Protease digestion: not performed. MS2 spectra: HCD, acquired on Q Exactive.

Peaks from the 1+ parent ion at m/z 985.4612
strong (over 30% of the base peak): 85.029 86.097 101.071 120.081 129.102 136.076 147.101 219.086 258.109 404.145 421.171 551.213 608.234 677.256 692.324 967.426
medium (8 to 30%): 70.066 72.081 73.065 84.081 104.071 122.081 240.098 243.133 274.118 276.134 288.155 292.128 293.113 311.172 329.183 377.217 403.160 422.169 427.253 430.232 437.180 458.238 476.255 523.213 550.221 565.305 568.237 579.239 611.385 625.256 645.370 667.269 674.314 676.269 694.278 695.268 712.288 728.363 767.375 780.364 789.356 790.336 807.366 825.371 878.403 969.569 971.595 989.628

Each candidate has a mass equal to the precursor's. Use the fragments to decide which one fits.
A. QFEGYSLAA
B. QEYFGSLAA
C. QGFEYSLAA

B - QEYFGSLAA. Matched b and y fragment ions: 4 for A, 8 for B and 3 for C.

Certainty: 0.99
Fragment annotation: immonium L/I at 86.097 | a(1) at 101.071 | immonium F at 120.081 | immonium Y at 136.076 | b(2) at 258.109 | FGS-H2O internal at 274.118 | FGS internal at 292.128 | EY internal at 293.113 | GSLA internal at 329.183 | b(3) at 421.171 | b(4)-H2O at 550.221 | b(4)-NH3 at 551.213 | y(6) at 565.305 | b(4) at 568.237 | b(5)-NH3 at 608.234 | b(5) at 625.256 | b(6)-H2O at 694.278 | b(6)-NH3 at 695.268 | b(6) at 712.288 | y(7) at 728.363 | b(7)-H2O at 807.366 | b(7) at 825.371 | b(8)-H2O at 878.403